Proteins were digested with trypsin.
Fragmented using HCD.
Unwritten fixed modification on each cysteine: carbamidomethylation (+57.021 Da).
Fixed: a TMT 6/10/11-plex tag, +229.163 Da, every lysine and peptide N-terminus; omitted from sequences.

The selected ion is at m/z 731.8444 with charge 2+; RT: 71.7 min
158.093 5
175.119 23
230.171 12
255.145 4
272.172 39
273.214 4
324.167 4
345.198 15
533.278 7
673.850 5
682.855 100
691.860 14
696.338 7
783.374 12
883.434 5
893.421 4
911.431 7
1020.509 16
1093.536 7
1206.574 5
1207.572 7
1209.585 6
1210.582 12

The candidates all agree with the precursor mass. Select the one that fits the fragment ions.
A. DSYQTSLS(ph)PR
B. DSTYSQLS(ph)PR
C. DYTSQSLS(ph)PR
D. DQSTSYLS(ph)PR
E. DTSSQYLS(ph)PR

B: DSTYSQLS(ph)PR.

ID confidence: 99%
Marked peaks: {"y_1-NH3": 158.09, "y_1": 175.12, "intact tag": 230.17, "y_2-NH3": 255.15, "y_2": 272.17, "b_1": 345.20, "b_3": 533.28, "precursor-H3PO4 2+": 682.86, "b_4": 696.34, "b_5": 783.37, "a_6": 883.43, "b_6-H2O": 893.42, "b_6": 911.43, "y_9-H3PO4": 1020.51, "b_8-H3PO4": 1093.54}